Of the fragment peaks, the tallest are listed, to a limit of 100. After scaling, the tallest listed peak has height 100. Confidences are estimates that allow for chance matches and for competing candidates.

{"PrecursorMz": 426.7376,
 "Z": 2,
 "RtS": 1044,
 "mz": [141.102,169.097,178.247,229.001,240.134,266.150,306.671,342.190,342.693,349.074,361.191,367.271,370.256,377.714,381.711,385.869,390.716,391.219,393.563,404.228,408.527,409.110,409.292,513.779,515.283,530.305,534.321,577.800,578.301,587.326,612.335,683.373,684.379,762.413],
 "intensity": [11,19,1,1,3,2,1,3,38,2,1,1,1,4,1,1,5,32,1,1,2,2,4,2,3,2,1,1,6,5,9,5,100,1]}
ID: APPGGRANI (probable)
PTMs: none
Chemical formula: C36H61N13O11
Calculated mass: 851.4613 Da
Explained intensity: 78%
Observed mass: 851.461 Da
Annotated peaks:
| m/z | ion |
|---|---|
| 141.102 | a2 |
| 169.097 | b2 |
| 266.150 | b3 |
| 342.190 | int(RAN) |
| 342.693 | y7(2+) |
| 361.191 | b8(2+) |
| 391.219 | y8(2+) |
| 530.305 | y5 |
| 587.326 | y6 |
| 684.379 | y7 |

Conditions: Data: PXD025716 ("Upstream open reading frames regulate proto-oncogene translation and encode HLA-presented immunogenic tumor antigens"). Material from Homo sapiens was analysed. Sample details: material: CD34-enriched hematopoietic progenitor cells from mobilized blood; clinical group: benign (no hematological malignancy); extract: HLA class I peptides (W6/32 immunoaffinity); method: nano-LC-MS/MS, Orbitrap Fusion Lumos, CID, positive. Keep in mind that nobody digested this sample with a protease before measuring it. Fragmentation method: CID.